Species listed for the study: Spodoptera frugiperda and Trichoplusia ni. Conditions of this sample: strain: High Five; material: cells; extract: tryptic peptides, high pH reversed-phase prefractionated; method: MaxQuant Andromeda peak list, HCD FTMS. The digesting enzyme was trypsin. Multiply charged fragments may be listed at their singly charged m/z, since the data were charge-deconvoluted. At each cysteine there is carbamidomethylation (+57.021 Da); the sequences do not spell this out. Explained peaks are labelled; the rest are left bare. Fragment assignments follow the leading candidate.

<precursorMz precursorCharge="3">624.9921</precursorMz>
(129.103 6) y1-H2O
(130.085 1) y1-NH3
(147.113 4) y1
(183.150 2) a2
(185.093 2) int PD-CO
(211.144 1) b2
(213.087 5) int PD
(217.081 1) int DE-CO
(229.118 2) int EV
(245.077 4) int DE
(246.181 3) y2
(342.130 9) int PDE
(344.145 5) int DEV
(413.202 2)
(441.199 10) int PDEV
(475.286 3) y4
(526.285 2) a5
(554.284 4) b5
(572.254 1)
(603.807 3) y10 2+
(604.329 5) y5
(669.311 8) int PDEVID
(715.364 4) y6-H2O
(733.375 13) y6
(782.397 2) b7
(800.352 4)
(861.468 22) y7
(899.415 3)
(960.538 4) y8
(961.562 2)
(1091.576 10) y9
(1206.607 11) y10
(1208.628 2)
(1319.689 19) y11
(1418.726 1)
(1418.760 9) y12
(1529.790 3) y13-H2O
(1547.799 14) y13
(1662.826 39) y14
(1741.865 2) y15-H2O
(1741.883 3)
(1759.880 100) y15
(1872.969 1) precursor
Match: IPDEVIDMVKEETQVK
Certainty: firm, 99%
Formula: C81H137N19O29S
Explained intensity: 94%
Backbone bonds with an ion: 14 of 15
Order taken from the database: T13-Q14